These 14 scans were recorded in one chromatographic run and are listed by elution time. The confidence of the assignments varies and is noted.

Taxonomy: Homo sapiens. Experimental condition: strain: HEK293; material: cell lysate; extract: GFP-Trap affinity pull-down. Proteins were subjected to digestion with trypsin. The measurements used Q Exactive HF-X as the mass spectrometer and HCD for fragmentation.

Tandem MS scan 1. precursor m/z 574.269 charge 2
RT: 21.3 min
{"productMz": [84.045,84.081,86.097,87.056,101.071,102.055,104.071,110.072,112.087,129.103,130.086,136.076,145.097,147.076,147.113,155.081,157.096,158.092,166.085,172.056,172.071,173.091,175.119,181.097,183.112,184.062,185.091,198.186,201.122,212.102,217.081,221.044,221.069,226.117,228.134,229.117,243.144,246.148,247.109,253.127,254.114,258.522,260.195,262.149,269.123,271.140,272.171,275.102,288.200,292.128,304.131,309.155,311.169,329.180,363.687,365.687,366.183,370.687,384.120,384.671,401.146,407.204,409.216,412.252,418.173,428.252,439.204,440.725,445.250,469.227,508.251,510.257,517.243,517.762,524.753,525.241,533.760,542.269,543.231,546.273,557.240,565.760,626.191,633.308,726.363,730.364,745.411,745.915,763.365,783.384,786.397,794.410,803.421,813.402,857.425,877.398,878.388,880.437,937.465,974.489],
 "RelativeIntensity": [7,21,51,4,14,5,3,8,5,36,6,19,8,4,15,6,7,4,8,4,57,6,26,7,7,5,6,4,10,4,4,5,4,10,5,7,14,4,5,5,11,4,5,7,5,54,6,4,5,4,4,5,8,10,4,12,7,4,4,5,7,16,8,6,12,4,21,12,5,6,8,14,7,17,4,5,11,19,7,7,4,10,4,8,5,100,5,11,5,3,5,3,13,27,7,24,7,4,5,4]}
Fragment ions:
87.056  a1
110.072  Imm-H
112.087  Imm-R-NH3
158.092  y1-NH3
172.071  b2
175.119  y1
243.144  a3
253.127  b3-H2O
254.114  b3-NH3
262.149  y2
271.140  b3
304.131  internal-GVM[Oxidation]
365.687  y6^2
401.146  b4-NH3
407.204  y7-CH4SO^2
409.216  y3
418.173  b4
439.204  y7^2
508.251  y9-H2O^2
517.243  y9^2
542.269  parent-CH4SO^2
546.273  y4
565.760  parent-NH3^2
633.308  y5
730.364  y6
813.402  y7-CH4SO
877.398  y7
Suggested sequence: NGVM[Oxidation]PSHFSR
Posterior probability: 99%
PTMs: oxidation on M4 | Cleavages seen: 9 of 9 | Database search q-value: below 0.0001 | Protein's organism: Homo sapiens | Residues the ladder does not order: none

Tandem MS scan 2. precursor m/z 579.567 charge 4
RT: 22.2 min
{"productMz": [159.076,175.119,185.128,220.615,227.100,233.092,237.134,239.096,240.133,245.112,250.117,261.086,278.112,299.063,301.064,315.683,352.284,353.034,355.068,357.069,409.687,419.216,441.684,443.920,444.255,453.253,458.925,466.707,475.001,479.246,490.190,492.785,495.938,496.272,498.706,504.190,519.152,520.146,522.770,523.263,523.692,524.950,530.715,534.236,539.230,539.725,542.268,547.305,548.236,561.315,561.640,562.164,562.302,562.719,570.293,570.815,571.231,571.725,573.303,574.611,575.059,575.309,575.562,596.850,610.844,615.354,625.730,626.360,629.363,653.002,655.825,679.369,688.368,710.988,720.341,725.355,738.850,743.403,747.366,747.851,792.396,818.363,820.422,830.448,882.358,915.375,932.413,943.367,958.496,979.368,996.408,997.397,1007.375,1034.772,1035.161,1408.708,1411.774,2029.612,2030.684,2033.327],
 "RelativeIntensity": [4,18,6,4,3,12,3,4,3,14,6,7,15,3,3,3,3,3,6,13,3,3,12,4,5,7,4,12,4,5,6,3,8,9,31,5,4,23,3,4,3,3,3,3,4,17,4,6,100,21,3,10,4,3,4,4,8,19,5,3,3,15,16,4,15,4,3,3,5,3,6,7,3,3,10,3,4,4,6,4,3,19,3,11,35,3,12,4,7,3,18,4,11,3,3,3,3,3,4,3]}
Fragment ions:
175.119  y1
453.253  b11^3
492.785  b8^2
495.938  b12^3
496.272  b12^3 13C
524.950  b13^3
561.315  b9^2
575.059  parent-H2O^4
575.309  parent-NH3^4
575.562  parent-NH3^4 13C
610.844  b10^2
615.354  y5
653.002  b16^3
679.369  b11^2
743.403  y6
830.448  y7
958.496  y8
Suggested sequence: RRLEQSTLHVHQSQQQALR
Posterior probability: 99%
PTMs: none | Cleavages seen: 9 of 18 | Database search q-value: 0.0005 | Protein's organism: Homo sapiens | Residues the ladder does not order: R1-L8, A17-L18

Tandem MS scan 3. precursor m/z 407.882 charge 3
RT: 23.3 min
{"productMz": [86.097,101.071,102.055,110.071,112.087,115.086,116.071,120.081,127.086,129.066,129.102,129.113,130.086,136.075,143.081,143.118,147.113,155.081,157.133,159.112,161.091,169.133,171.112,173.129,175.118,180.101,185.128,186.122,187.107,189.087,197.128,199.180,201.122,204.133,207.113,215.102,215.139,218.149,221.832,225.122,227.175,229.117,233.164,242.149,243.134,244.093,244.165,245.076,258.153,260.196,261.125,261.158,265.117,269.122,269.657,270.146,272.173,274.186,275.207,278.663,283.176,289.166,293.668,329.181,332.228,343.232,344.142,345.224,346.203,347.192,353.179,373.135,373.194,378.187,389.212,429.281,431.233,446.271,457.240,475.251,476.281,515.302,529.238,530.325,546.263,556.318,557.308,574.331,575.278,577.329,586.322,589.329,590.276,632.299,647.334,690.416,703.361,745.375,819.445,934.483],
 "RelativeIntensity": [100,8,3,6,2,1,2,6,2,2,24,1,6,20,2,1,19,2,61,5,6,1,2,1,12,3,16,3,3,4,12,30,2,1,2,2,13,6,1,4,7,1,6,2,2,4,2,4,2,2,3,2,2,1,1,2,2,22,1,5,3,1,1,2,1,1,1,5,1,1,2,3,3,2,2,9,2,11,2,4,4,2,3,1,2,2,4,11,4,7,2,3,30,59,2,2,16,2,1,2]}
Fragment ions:
86.097  Imm-L/I
102.055  Imm-E
129.102  y1-H2O
130.086  y1-NH3
147.113  y1
161.091  a2
186.122  y2-H2O
187.107  y2-NH3
189.087  b2
204.133  y2
270.146  b3-H2O
289.166  y6^2
332.228  y3
344.142  internal-VDE
476.281  y5
577.329  y6
690.416  y7
934.483  y9
Suggested sequence: TSVDEITSGKGK
Posterior probability: 99%
PTMs: none | Cleavages seen: 8 of 11 | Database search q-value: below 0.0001 | Protein's organism: Homo sapiens | Residues the ladder does not order: T1-S2, D4-E5, S8-G9

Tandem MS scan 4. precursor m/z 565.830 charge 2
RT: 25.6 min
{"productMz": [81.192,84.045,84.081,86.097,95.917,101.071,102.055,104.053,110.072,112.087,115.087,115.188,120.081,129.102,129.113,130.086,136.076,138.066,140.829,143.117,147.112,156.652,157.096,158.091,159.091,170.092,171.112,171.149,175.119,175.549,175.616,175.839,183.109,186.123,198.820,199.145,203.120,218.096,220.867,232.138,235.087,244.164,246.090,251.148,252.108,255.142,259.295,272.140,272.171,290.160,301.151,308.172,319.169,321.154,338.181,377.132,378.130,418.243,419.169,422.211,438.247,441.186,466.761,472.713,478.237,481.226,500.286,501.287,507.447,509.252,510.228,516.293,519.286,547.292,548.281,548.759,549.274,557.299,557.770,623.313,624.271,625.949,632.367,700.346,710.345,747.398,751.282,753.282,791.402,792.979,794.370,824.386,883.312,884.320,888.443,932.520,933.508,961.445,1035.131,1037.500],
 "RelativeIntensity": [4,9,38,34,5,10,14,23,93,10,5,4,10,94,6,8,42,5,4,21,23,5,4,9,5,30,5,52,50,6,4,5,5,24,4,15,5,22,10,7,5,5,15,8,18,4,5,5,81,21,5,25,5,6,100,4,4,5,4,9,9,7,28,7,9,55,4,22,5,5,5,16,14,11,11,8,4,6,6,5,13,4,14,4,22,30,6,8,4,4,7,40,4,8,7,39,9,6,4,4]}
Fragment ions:
84.081  Imm-K-NH3
86.097  Imm-L/I
112.087  Imm-R-NH3
129.113  Imm-R
158.091  y1-NH3
171.149  a2
175.119  y1
199.145  b2
232.138  y2
301.151  internal-GKD
308.172  y6-NH3^2
319.169  y3
418.243  y4
438.247  y8^2
466.761  y9^2
501.287  y5-H2O
516.293  y10^2
519.286  y5
632.367  y6
747.398  y7
932.520  y9
Suggested sequence: VVGKDLTVSGR
Posterior probability: 99%
PTMs: none | Cleavages seen: 10 of 10 | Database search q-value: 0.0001 | Protein's organism: Homo sapiens | Residues the ladder does not order: none
Apparently also in the isolation window: GIHNSIGDYR [z=2] - b2 171.112, y2 338.181, b4 422.211, y4 510.228, y5 623.313, y6 710.345, y7 824.386, y8 961.445

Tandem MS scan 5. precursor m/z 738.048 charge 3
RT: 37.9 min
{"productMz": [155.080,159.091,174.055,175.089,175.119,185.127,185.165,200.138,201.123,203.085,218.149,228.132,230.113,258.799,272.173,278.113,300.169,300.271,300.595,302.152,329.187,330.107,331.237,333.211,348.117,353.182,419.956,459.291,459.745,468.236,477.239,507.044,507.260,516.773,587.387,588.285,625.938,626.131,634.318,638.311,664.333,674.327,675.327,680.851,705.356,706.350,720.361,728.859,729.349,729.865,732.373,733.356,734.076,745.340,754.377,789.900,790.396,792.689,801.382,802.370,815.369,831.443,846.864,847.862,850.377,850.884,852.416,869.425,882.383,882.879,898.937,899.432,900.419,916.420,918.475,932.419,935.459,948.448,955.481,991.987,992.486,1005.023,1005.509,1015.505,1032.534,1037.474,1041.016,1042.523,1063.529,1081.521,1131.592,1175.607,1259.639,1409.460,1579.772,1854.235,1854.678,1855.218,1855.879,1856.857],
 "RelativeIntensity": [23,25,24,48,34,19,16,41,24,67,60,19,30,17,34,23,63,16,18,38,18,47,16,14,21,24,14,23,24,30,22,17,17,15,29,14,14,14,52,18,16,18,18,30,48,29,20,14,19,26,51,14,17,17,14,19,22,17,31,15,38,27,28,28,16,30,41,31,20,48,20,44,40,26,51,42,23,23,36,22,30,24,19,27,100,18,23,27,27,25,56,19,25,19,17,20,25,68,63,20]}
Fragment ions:
200.138  y2-H2O
201.123  y2-NH3
218.149  y2
331.237  y3
353.182  b7^2
459.291  y5
459.745  y9^2
468.236  b9-H2O^2
477.239  b9^2
516.773  y10^2
587.387  y6
634.318  b6
680.851  y13^2
705.356  b7
732.373  parent-NH3^3
754.377  y14^2
789.900  y15^2
790.396  y15^2 13C
831.443  y8
852.416  b8
918.475  y9
935.459  b9-H2O
991.987  y19^2
992.486  y19^2 13C
1015.505  y10-NH3
1032.534  y10
1042.523  y20^2
1063.529  b10-H2O
1081.521  b10
1131.592  y11
1259.639  y12
Suggested sequence: KTCTTVAFTQVNSEDKGALAK
Posterior probability: 99%
PTMs: none | Cleavages seen: 14 of 20 | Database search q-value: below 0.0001 | Protein's organism: Homo sapiens | Residues the ladder does not order: C3-V6, E14-D15, G17-A18, A20-K21

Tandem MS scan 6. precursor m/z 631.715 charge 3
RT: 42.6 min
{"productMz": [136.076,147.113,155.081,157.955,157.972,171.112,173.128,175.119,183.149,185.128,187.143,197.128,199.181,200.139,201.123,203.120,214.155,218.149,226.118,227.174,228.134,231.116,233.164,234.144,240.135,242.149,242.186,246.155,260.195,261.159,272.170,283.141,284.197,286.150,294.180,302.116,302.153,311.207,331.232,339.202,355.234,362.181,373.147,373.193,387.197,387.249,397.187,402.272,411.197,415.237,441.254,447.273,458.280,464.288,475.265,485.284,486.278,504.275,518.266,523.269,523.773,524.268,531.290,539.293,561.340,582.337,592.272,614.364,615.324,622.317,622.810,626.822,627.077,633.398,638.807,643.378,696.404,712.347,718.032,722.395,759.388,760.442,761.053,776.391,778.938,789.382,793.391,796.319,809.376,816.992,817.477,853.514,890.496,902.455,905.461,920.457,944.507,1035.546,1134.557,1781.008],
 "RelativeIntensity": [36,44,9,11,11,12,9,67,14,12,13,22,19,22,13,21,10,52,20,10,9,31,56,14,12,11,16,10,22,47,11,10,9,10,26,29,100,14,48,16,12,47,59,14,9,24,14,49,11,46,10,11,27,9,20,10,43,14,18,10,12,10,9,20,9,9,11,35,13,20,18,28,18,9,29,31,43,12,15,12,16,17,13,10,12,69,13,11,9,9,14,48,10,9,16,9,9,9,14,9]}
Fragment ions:
147.113  y1
201.123  y4-NH3^2
233.164  a2
234.144  y2
261.159  b2
582.337  y11-NH3^2
643.378  y6
696.404  y13^2
760.442  y14^2
816.992  y15^2
853.514  y8
Suggested sequence: IFIKPNAQKPLPQALSK
Posterior probability: 90%
PTMs: none | Cleavages seen: 7 of 16 | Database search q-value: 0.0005 | Protein's organism: Homo sapiens | Residues the ladder does not order: I1-F2, P5-K9, P10-L11, P12-L15

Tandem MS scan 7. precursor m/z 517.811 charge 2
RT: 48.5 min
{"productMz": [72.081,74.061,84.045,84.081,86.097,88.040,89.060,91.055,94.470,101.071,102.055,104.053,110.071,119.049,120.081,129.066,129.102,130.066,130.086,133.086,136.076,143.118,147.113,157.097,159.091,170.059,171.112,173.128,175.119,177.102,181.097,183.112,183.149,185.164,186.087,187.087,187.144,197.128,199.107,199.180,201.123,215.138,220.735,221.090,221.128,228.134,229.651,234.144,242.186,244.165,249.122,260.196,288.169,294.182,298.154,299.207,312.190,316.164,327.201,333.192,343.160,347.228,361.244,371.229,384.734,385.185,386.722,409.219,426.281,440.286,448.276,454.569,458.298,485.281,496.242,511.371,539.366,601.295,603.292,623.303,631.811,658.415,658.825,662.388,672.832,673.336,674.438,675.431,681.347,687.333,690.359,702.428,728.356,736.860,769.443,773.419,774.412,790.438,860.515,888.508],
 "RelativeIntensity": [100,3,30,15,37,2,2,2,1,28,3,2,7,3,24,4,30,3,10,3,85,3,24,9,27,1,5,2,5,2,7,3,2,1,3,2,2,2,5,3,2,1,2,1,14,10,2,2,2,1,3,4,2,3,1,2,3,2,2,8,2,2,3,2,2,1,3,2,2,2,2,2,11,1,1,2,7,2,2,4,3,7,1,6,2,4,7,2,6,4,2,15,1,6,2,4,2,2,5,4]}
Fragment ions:
72.081  Imm-V
84.081  Imm-K-NH3
86.097  Imm-L/I
129.102  y1-H2O
130.086  y1-NH3
136.076  Imm-Y
143.118  internal-LG-CO
147.113  y1
159.091  Imm-W
171.112  internal-LG
316.164  y2-NH3
333.192  y2
426.281  b4
511.371  a5
539.366  b5
674.438  a6
702.428  b6
860.515  a7
888.508  b7
Suggested sequence: RLGVLYWK
Posterior probability: 90%
PTMs: none | Cleavages seen: 4 of 7 | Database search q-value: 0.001 | Protein's organism: Homo sapiens | Residues the ladder does not order: R1-V4
Apparently also in the isolation window: VGAVDADKHHSLGGQYGVQGFPTIK [z=5] - b2 157.097, b3 228.134, y2 260.196, b4 327.201, y3 361.244, y4 458.298, y6 662.388

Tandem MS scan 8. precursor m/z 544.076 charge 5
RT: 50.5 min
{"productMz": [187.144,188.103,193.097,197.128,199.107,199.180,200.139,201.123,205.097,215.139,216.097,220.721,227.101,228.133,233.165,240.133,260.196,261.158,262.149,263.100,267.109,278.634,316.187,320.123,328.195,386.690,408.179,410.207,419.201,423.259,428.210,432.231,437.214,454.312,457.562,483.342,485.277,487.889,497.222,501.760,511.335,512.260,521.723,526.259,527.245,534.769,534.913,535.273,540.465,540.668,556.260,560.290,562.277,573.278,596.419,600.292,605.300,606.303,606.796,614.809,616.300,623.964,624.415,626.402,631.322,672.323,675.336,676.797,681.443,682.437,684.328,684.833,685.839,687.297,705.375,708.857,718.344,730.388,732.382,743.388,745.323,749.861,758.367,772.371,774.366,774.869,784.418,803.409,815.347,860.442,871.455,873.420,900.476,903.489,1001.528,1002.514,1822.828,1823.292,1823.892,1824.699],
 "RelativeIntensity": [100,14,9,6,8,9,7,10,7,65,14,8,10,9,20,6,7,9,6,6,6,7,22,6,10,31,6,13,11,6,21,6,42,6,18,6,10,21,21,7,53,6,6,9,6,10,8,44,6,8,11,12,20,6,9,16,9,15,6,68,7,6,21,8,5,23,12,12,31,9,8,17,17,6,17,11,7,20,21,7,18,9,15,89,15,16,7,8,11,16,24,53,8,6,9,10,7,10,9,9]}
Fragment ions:
278.634  b4^2
408.179  b6^2
419.201  b3
497.222  b12^3
534.913  b13^3
540.465  parent-H2O^5
540.668  parent-NH3^5
556.260  b4
606.303  b15^3
676.797  b11^2
687.297  b5
730.388  y6
745.323  b12^2
815.347  b6
900.476  y8
1001.528  y9
Suggested sequence: RFDHMQQHSGQHLITAVADHLFK
Posterior probability: 90%
PTMs: none | Cleavages seen: 10 of 22 | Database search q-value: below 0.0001 | Protein's organism: Homo sapiens | Residues the ladder does not order: R1-D3, Q7-Q11, A16-V17, A18-K23

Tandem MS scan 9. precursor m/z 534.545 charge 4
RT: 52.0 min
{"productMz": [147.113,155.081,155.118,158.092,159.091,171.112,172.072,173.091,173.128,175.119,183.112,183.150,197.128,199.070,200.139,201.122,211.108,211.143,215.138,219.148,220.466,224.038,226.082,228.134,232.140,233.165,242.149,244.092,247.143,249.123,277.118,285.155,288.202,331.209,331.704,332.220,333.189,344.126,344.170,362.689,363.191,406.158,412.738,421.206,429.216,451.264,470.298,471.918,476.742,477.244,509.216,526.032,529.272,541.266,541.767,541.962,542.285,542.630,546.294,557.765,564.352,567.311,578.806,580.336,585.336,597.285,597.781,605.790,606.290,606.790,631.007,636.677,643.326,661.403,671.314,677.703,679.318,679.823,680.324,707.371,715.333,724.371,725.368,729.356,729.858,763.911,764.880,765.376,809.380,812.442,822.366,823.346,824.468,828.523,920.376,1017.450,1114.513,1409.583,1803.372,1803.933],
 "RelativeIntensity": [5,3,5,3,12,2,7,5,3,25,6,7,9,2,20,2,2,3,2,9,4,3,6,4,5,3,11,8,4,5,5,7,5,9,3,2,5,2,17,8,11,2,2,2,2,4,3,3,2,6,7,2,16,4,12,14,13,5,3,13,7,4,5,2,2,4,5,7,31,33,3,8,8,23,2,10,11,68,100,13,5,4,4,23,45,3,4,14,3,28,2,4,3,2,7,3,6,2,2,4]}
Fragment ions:
158.092  y1-NH3
175.119  y1
200.139  a2
211.108  b2-NH3
228.134  b2
232.140  y2
429.216  y11^3
471.918  y12^3
529.272  y9^2
541.962  y14^3
578.806  y10^2
636.677  y17^3
643.326  y11^2
707.371  y12^2
763.911  y13^2
812.442  y14^2
Suggested sequence: NLNGLPIKEVPSLERNEGR
Posterior probability: 99%
PTMs: none | Cleavages seen: 9 of 18 | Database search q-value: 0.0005 | Protein's organism: Homo sapiens | Residues the ladder does not order: N1-L2, N3-L5, P11-E17
Apparently also in the isolation window: ENYPLYIR [z=2] - b2 244.092, y2 288.202, y3 451.264, y4 564.352, y5 661.403, y6 824.468

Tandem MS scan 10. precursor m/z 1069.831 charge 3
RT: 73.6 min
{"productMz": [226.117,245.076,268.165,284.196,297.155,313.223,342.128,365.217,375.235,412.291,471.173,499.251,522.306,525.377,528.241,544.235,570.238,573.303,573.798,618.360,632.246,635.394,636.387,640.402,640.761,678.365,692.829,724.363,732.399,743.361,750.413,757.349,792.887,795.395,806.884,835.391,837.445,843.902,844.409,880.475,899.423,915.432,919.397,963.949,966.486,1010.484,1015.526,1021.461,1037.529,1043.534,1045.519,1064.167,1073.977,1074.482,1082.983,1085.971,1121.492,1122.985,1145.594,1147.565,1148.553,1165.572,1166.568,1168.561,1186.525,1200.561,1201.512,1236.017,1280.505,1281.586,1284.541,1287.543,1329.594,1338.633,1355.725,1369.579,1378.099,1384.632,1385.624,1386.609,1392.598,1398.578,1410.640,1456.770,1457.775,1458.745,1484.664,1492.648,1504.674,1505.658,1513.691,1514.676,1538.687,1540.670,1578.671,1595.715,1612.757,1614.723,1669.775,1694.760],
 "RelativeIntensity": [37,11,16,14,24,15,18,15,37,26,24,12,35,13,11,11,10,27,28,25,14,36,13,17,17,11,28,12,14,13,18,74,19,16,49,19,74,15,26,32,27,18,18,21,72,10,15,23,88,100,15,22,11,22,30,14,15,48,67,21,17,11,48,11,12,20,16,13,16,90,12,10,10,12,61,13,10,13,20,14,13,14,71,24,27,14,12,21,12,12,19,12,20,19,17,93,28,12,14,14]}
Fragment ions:
245.076  internal-ED
284.196  internal-ALV
313.223  b3
342.128  internal-PED
375.235  y3
412.291  b4
471.173  internal-PEDE
522.306  y4
525.377  b5
570.238  internal-PEDEV
618.360  y5-NH3
635.394  y5
640.402  b6
692.829  b12^2
732.399  y6-H2O
750.413  y6
757.349  b13^2
806.884  b14^2
835.391  b15^2
837.445  y7
880.475  b8
899.423  b16^2
963.949  b17^2
966.486  y8
1021.461  b18^2
1037.529  y9
1043.534  b9
1064.167  parent-NH3^3
1073.977  y19-H2O^2
1074.482  y19-NH3^2
1082.983  y19^2
1085.971  b19^2
1121.492  b20^2
1148.553  y10-H2O
1166.568  y10
1281.586  y11
1284.541  y22^2
1384.632  b12
1385.624  b12 13C
1398.578  y24^2
1410.640  y12
1504.674  y26^2
1513.691  b13
1538.687  y13
1578.671  y14-NH3
1595.715  y14
1612.757  b14
1669.775  b15
1694.760  y15
Suggested sequence: KALVLDCHYPEDEVGQEDEAESDIFSIR
Posterior probability: 99%
PTMs: none | Cleavages seen: 21 of 27 | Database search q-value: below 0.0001 | Protein's organism: Homo sapiens | Residues the ladder does not order: K1-A2, C7-H8, P10-D12, S26-R28

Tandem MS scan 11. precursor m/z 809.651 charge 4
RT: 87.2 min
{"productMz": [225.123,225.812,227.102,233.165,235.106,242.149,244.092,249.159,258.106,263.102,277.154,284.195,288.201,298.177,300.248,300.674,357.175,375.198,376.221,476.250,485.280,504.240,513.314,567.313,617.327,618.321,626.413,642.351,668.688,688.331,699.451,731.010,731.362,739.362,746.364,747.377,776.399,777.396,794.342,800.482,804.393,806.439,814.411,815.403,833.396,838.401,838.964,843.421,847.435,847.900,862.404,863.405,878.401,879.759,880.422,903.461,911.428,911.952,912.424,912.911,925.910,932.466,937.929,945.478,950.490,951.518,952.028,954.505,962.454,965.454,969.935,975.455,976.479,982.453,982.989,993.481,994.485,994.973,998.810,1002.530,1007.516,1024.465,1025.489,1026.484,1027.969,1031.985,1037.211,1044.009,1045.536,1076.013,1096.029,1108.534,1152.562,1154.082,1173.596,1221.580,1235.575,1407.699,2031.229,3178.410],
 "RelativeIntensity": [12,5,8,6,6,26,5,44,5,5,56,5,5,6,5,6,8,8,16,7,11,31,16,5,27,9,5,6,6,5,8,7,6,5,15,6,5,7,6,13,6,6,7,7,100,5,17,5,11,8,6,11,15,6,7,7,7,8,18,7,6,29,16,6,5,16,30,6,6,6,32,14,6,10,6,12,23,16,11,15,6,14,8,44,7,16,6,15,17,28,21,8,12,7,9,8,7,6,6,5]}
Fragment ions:
225.123  b2-NH3
242.149  b2
357.175  b3
375.198  y3
476.250  a4
504.240  b4
567.313  internal-PEIVQ
617.327  y5
688.331  b18^3
731.010  b19^3
746.364  y6
806.439  y14^2
815.403  y7-H2O
833.396  y7
925.910  b16^2
932.466  y8
982.453  b17^2
998.810  y26^3
1031.985  b18^2
1045.536  y9
1096.029  b19^2
1152.562  b20^2
1173.596  y10
Suggested sequence: LQDFYDSTAGKFNHPEIVQLVSELEAER
Posterior probability: 90%
PTMs: none | Cleavages seen: 13 of 27 | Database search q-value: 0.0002 | Protein's organism: Homo sapiens | Residues the ladder does not order: L1-Q2, Y5-H14, P15-E16, L24-E25, A26-R28

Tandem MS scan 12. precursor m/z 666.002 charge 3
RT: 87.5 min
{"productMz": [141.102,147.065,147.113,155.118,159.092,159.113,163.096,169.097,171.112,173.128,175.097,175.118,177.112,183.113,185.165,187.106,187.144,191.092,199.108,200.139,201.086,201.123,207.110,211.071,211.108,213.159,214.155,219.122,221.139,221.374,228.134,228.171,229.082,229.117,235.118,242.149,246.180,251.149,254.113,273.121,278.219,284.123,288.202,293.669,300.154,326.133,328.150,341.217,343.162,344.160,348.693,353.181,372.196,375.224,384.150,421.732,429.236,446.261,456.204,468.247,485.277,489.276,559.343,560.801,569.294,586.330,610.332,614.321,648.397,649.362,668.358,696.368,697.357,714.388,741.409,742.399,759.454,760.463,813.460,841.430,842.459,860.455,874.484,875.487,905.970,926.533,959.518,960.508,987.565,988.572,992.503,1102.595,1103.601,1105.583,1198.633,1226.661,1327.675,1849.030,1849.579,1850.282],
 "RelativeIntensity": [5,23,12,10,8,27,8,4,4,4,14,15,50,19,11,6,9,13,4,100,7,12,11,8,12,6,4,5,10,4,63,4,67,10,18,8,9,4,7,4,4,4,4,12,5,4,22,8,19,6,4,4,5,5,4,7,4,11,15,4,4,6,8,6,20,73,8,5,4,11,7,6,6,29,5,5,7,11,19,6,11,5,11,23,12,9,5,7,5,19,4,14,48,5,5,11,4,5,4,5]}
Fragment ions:
147.113  y1
159.092  Imm-W
207.110  a2
375.224  y3
421.732  y8^2
429.236  y4-NH3
446.261  y4
842.459  y8
Suggested sequence: SFIGTPYWMAPEVAAVEK
Posterior probability: 80%
Apparently also in the isolation window: NLDLDSIIAEVK [z=2] - b2 228.134, y2 246.180, b3 343.162, y5 559.343, y8 874.484, y10 1102.595

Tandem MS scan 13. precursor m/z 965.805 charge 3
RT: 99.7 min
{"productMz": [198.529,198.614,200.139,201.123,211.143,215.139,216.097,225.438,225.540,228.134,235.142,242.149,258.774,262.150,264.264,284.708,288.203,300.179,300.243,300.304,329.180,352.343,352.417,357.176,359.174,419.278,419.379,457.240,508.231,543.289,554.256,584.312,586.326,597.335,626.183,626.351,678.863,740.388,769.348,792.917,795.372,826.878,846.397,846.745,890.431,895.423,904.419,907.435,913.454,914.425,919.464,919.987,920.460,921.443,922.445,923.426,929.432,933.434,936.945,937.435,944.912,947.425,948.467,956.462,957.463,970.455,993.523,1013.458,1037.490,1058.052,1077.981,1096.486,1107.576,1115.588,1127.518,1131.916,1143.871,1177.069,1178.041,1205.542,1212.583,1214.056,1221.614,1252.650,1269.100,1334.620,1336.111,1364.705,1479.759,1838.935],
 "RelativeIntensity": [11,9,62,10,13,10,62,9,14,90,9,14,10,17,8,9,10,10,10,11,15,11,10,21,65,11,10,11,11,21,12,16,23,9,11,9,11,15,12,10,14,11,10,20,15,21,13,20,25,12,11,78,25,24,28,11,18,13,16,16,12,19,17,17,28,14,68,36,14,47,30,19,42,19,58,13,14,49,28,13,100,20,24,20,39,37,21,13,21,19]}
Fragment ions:
200.139  a2
228.134  b2
359.174  b3
543.289  b5
895.423  y14-H2O^2
904.419  y14^2
914.425  y7-H2O
1013.458  y16^2
1077.981  y17^2
1127.518  y18^2
1177.069  y19^2
1212.583  y20^2
1269.100  y21^2
1334.620  y22^2
Suggested sequence: NIMIAVVESMINKFEEDETRNQER
Posterior probability: 90%
PTMs: none | Cleavages seen: 8 of 23 | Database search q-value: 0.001 | Protein's organism: Homo sapiens | Residues the ladder does not order: N1-I2, S9-M10, I11-R24

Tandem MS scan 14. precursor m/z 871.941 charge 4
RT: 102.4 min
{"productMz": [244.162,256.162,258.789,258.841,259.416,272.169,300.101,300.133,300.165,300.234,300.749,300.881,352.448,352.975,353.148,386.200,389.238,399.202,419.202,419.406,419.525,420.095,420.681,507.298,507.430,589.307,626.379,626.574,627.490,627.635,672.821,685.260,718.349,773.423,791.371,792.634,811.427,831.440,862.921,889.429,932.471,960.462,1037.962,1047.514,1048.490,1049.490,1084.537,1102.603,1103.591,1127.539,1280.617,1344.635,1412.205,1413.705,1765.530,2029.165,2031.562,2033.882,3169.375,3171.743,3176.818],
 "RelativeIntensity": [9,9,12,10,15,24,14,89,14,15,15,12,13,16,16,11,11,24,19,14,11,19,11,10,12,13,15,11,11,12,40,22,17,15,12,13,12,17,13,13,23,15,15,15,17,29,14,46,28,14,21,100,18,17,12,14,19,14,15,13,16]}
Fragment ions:
256.162  b3
389.238  y3
589.307  y5
718.349  y6
811.427  b14-H2O^2
831.440  y7
932.471  y8
1049.490  b18^2
1084.537  y19-NH3^2
1102.603  y10
1412.205  y24^2
1413.705  b12
Suggested sequence: AAIYDKYKEFAIPEEEAEWVGLTLEEAIEK
Posterior probability: 60%